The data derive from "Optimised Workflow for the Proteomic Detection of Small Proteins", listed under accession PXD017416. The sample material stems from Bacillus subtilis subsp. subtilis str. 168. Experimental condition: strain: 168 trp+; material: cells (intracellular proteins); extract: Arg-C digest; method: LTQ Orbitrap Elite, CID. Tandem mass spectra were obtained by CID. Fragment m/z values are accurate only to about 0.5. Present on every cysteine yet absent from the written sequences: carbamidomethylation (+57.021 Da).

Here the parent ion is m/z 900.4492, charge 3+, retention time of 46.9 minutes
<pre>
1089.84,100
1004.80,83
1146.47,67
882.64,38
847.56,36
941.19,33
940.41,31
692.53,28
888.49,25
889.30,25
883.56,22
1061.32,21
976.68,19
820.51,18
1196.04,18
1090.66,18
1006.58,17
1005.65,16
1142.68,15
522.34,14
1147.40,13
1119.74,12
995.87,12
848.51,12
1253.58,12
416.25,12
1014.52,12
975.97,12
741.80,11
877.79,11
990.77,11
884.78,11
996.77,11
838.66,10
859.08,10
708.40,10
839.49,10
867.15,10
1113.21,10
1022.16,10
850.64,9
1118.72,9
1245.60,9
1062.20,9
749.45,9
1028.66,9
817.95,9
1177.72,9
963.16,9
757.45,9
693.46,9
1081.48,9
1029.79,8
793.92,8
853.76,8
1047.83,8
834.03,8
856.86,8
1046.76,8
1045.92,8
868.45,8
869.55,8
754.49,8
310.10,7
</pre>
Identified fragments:
416.25,y4
757.45,y7 +IID
1119.74,y10 +PQH
741.80,y13^2+ +FNT
847.56,y15^2+ +PD
940.41,y17^2+ +GE
975.97,y18^2+ +A
1004.80,y19^2+ +G
1061.32,y20^2+ +L
1089.84,y21^2+ +G
1146.47,y22^2+ +I
1196.04,y23^2+ +V
310.10,b3 +GHD
522.34,b5 +VI
692.53,b7 +GL
749.45,b8 +G
820.51,b9 +A
1006.58,b11 +GE
1028.66,b20^2+
1142.68,b22^2+ +ID
963.16,b19-H2O^2+
693.46,b7 M+1
Shortlist:
#1 GHDVIGLGAGEPDFNTPQHIIDAAVR | 99%
Mods: none
Molecular formula: C118H183N35O38
Monoisotopic mass: 2698.3463 Da
Mass error: -7.6 ppm
Bonds covered: 13 of 25
Measured neutral mass: 2698.326 Da
Specificity: one end was not made by the enzyme